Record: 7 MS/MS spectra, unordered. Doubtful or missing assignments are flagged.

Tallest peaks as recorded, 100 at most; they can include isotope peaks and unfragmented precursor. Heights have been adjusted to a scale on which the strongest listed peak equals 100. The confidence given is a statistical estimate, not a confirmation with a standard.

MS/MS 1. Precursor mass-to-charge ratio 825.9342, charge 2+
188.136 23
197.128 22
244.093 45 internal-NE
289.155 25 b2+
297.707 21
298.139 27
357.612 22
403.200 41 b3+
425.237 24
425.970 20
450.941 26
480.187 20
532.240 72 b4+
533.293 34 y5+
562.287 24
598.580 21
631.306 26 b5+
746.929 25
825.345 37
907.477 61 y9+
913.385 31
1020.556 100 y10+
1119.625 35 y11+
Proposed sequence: [+27.9949]-FINEVLSTSVDTLGK
How sure: tentative, 40%
Runners-up: nothing close
Measured neutral mass: 1649.854 Da

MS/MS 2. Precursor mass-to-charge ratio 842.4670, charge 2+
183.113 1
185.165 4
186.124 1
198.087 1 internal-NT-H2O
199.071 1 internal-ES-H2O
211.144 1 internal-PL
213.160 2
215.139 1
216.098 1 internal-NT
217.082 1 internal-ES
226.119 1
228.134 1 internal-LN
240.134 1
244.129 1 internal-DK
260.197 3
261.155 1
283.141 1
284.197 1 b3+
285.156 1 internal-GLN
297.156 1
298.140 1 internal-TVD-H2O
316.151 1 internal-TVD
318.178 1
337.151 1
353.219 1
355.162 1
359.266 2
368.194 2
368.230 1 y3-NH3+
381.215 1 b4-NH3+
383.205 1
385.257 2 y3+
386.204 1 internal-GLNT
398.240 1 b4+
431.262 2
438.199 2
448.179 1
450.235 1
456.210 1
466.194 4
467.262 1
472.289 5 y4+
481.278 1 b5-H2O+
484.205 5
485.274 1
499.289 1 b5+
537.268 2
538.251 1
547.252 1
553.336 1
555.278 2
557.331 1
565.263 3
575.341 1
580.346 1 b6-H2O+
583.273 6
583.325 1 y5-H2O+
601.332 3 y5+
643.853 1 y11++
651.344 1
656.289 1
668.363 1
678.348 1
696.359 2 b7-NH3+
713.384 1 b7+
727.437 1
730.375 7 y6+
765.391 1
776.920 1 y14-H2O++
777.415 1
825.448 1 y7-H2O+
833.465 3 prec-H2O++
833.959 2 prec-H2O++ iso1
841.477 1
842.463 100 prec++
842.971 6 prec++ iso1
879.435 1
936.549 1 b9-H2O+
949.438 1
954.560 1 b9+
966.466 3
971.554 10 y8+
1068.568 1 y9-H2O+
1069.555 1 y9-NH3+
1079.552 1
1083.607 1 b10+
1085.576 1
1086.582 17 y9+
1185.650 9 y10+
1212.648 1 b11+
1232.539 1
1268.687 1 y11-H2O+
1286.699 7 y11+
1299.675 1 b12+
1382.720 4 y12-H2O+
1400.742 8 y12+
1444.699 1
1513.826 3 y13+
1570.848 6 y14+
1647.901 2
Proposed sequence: IGLNTVDKLEESPLR
How sure: confident, 99%
Runners-up: nothing close
PTMs: none; Elemental formula: C73H126N20O25; Measured neutral mass: 1682.919 Da; Stretches of unproven order: K8-L9, P13-R15

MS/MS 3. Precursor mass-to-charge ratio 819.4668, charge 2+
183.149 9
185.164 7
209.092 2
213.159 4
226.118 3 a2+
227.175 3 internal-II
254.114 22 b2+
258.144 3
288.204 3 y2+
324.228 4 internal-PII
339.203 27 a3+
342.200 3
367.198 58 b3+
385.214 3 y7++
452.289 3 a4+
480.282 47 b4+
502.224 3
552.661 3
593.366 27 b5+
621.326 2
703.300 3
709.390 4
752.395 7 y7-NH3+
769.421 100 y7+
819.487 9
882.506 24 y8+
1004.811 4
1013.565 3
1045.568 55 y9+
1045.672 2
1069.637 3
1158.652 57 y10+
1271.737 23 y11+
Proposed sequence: [+27.9949]-QPIIIYIPPTGELR
How sure: fairly confident, 90%
Runners-up: nothing close
PTMs: formylation on the N-terminus; Elemental formula: C77H124N18O21; Measured neutral mass: 1636.919 Da; Stretches of unproven order: Q1-P2, P8-E12, L13-R14

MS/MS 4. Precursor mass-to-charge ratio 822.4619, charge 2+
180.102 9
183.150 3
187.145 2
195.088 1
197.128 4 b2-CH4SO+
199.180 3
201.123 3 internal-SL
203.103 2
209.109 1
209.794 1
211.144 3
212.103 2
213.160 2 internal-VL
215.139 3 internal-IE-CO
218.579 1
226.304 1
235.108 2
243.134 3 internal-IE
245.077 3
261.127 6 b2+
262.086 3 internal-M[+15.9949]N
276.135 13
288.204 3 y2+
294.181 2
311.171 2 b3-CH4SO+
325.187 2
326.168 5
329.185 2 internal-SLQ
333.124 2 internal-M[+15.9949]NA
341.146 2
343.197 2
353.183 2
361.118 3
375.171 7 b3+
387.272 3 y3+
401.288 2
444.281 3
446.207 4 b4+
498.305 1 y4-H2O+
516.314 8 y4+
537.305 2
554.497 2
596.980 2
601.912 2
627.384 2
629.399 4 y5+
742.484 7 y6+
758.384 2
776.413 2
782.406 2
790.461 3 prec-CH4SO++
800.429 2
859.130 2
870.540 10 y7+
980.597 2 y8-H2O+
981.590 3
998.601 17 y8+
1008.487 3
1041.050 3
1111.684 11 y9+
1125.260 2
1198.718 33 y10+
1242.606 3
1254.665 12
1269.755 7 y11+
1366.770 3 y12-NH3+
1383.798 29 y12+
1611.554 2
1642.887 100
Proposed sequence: IM[+15.9949]NASLQQLIEVLR
How sure: confident, 99%
Runners-up: nothing close
PTMs: oxidation on M2; Elemental formula: C71H126N20O22S; Measured neutral mass: 1642.909 Da; Stretches of unproven order: I1-M2, L13-R14

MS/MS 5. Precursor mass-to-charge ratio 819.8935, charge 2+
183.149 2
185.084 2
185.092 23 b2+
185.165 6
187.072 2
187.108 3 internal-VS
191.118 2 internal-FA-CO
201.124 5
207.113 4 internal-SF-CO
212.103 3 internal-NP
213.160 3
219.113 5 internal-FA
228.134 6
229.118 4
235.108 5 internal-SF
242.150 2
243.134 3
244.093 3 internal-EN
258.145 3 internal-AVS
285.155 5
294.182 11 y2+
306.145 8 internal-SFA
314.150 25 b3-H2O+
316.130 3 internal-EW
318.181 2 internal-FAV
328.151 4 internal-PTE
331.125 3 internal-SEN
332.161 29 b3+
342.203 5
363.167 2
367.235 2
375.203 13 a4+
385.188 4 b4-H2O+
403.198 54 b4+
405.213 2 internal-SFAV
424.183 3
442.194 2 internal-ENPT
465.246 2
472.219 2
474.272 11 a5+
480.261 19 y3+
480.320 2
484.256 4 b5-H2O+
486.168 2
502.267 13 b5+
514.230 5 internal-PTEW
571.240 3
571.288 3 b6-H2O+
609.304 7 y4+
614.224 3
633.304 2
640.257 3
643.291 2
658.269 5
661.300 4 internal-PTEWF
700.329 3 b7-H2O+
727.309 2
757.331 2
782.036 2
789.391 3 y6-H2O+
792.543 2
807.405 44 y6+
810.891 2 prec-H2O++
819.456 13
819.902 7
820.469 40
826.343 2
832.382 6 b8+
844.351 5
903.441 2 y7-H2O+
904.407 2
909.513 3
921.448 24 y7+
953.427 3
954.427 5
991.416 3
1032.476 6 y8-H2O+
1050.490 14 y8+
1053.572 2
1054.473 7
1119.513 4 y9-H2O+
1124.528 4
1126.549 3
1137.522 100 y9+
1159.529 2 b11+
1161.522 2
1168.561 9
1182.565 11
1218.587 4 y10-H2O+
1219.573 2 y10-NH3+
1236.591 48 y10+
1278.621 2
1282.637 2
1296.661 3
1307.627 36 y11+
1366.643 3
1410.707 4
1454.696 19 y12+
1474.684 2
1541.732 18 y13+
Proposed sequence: PSFAVSENPTEWFK
How sure: confident, 99%
Runners-up: nothing close
PTMs: none; Elemental formula: C77H107N17O23; Measured neutral mass: 1637.772 Da; Stretches of unproven order: P9-T10, F13-K14

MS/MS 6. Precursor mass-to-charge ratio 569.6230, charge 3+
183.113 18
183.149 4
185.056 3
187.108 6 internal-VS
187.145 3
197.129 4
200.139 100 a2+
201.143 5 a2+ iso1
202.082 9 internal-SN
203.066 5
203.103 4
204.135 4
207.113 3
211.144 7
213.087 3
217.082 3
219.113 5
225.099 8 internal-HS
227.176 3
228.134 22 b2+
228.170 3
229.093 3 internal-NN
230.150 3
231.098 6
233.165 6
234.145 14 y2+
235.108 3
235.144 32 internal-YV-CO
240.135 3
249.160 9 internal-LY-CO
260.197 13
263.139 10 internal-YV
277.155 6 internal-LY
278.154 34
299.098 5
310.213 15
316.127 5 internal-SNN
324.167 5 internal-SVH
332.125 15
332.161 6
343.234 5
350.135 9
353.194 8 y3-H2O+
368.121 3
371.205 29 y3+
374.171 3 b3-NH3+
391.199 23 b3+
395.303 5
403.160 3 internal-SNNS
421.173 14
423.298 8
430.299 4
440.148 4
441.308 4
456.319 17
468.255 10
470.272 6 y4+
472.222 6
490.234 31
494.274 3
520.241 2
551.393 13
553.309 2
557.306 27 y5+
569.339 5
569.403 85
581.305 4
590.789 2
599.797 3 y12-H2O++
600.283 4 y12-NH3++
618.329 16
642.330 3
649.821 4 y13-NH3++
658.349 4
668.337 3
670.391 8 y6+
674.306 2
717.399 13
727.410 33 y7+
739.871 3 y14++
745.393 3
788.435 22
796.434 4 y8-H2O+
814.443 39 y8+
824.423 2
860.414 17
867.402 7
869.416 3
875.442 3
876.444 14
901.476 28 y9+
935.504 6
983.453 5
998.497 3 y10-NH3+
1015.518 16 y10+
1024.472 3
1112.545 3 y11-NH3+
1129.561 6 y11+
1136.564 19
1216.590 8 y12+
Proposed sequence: NLYVSNNSSGLSVHSK at M+1
How sure: confident, 99%
Runners-up: nothing close
PTMs: none; Elemental formula: C72H116N22O26; Measured neutral mass: 1705.847 Da (M+1 peak); Stretches of unproven order: N1-L2, S15-K16

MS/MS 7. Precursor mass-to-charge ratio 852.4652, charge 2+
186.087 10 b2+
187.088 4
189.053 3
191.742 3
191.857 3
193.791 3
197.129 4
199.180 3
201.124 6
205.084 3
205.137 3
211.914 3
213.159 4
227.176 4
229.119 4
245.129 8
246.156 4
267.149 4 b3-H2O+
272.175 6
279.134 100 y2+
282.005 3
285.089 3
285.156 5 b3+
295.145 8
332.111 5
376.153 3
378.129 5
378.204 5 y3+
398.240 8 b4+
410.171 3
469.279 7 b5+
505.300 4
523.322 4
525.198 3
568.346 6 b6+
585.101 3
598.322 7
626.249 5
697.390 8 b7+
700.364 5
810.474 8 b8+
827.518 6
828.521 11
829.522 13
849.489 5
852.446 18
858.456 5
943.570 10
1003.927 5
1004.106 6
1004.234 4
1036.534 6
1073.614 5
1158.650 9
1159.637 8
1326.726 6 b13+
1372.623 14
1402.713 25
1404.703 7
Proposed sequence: GQVLAVEISTSQIVPY
How sure: confident, 99%
Runners-up: nothing close
PTMs: none; Elemental formula: C77H126N18O25; Measured neutral mass: 1702.916 Da; Stretches of unproven order: G1-Q2, S9-I13, P15-Y16

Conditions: Species sampled: Saccharomyces cerevisiae. The sample: material: affinity pull-down eluate. Cleaved with trypsin. The mass spectrometer used for acquisition was Orbitrap Fusion Lumos. Fragment peaks have been charge-reduced to 1+ wherever their charge could be determined.